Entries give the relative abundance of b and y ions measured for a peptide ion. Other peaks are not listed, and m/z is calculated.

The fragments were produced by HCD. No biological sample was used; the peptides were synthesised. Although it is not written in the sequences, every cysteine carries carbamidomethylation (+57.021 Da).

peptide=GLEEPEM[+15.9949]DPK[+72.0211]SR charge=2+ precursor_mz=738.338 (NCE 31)
> 171.113  678 [b2]
> 175.119  513 [y1]
> 262.151  108 [y2]
> 300.155  384 [b3]
> 429.198  114 [b4]
> 475.716  17 [y7(2+)]
> 524.242  999 [y8(2+)]
> 526.251  23 [b5]
> 559.320  647 [y4]
> 588.764  14 [y9(2+)]
> 651.282  11 [b11(2+)]
> 674.347  226 [y5]
> 821.382  124 [y6]
> 950.425  79 [y7]
> 1047.478  747 [y8]
> 1176.520  88 [y9]
> 1305.563  31 [y10]

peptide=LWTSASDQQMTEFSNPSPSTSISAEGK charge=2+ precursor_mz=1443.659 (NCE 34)
> 204.134  189 [y2]
> 300.171  242 [b2]
> 333.177  172 [y3]
> 491.246  534 [y5]
> 604.330  154 [y6]
> 691.362  323 [y7]
> 792.410  208 [y8]
> 976.495  999 [y10]
> 1017.464  102 [b9]
> 1063.527  154 [y11]
> 1160.579  979 [y12]
> 1274.622  172 [y13]
> 1361.654  221 [y14]
> 1508.723  127 [y15]

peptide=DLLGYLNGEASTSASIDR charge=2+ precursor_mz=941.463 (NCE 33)
> 175.119  999 [y1]
> 229.118  266 [b2]
> 648.331  112 [y6]
> 827.408  381 [y16(2+)]
> 836.411  118 [y8]
> 907.448  180 [y9]
> 1093.512  212 [y11]
> 1207.555  434 [y12]
> 1320.639  357 [y13]
> 1321.627  154 [b13]
> 1540.724  151 [y15]

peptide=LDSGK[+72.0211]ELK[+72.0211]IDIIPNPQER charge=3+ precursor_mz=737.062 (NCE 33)
> 175.119  85 [y1]
> 229.118  89 [b2]
> 265.140  12 [y4(2+)]
> 304.162  8 [y2]
> 316.150  13 [b3]
> 370.688  113 [y6(2+)]
> 373.172  9 [b4]
> 508.269  41 [b8(2+)]
> 529.273  182 [y4]
> 573.288  37 [b5]
> 643.316  58 [y5]
> 702.330  82 [b6]
> 740.369  999 [y6]
> 815.415  104 [b7]
> 853.453  103 [y7]
> 966.537  50 [y8]
> 1015.531  125 [b8]
> 1081.564  74 [y9]
> 1128.615  32 [b9]
> 1194.648  32 [y10]
> 1243.642  109 [b10]
> 1356.726  23 [b11]

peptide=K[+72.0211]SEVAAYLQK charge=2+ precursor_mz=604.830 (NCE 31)
> 147.113  551 [y1]
> 275.171  490 [y2]
> 288.155  971 [b2]
> 294.155  28 [b5(2+)]
> 388.255  589 [y3]
> 417.198  932 [b3]
> 467.748  3 [b8(2+)]
> 516.266  276 [b4]
> 551.319  402 [y4]
> 622.356  568 [y5]
> 658.341  107 [b6]
> 693.393  999 [y6]
> 792.461  617 [y7]
> 821.404  133 [b7]
> 921.504  977 [y8]
> 934.488  23 [b8]
> 1008.536  966 [y9]
> 1062.547  38 [b9]

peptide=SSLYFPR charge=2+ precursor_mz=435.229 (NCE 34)
> 175.071  154 [b2]
> 175.119  582 [y1]
> 272.172  363 [y2]
> 288.155  36 [b3]
> 419.240  479 [y3]
> 582.303  999 [y4]
> 695.388  453 [y5]
> 782.420  77 [y6]

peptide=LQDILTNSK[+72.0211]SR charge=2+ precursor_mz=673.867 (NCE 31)
> 175.119  269 [y1]
> 242.150  603 [b2]
> 262.151  89 [y2]
> 357.177  999 [b3]
> 382.698  12 [y6(2+)]
> 439.241  19 [y7(2+)]
> 462.267  46 [y3]
> 470.261  177 [b4]
> 543.295  2 [b9(2+)]
> 549.299  90 [y4]
> 553.296  7 [y9(2+)]
> 586.812  7 [b10(2+)]
> 617.325  55 [y10(2+)]
> 663.342  236 [y5]
> 684.393  12 [b6]
> 764.390  696 [y6]
> 877.474  761 [y7]
> 990.558  303 [y8]
> 1105.585  755 [y9]
> 1233.643  17 [y10]

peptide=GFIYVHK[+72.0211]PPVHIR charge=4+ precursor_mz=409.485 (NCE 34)
> 175.119  339 [y1]
> 205.097  61 [b2]
> 213.135  67 [y3(2+)]
> 288.203  93 [y2]
> 311.195  48 [y5(2+)]
> 352.542  213 [y8(3+)]
> 359.722  163 [y6(2+)]
> 385.565  56 [y9(3+)]
> 425.262  253 [y3]
> 439.919  11 [y10(3+)]
> 459.780  51 [y7(2+)]
> 524.330  68 [y4]
> 528.309  111 [y8(2+)]
> 577.843  18 [y9(2+)]
> 621.383  248 [y5]
> 718.436  999 [y6]
> 918.552  171 [y7]
> 1055.611  28 [y8]